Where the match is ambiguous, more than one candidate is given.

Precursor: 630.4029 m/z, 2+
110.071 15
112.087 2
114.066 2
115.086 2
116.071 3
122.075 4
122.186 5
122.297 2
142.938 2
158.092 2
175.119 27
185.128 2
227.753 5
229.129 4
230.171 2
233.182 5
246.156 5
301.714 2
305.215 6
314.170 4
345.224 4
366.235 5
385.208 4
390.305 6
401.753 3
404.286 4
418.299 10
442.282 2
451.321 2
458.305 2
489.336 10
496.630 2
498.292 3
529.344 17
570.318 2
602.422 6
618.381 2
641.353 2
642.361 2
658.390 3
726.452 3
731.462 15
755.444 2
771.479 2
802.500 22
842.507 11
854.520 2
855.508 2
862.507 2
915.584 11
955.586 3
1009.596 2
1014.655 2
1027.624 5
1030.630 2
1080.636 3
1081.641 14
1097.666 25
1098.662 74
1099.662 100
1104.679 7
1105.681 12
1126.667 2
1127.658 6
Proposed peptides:
1. (+304.21)-LALEALVAR (very strong)
Formula: C51[13C]7H103N13[15N]2O15; Calculated monoisotopic mass: 1258.7934 Da; Backbone bonds with an ion: 8 of 8; Protein: Protein FAM83G (FAM83G, A6ND36); Organism: Homo sapiens; Neutral mass: 1258.791 Da
Assigned peaks: 112.087 is imm. R-NH3 | 158.092 is y1-NH3+ | 175.119 is y1+ | 229.129 is y2-NH3+ | 246.156 is y2+ | 305.215 is tag ion | 314.170 is internal ALE | 345.224 is y3+ | 385.208 is internal ALEA | 390.305 is a1+ | 418.299 is b1+ | 458.305 is y4+ | 489.336 is b2+ | 529.344 is y5+ | 602.422 is b3+ | 641.353 is y6-NH3+ | 658.390 is y6+ | 731.462 is b4+ | 771.479 is y7+ | 802.500 is b5+ | 842.507 is y8+ | 915.584 is b6+ | 1014.655 is b7+

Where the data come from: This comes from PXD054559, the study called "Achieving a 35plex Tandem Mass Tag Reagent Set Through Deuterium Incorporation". The material is from Homo sapiens. The sample: material: cells. Protein digestion was performed with trypsin. Fragmentation type: HCD.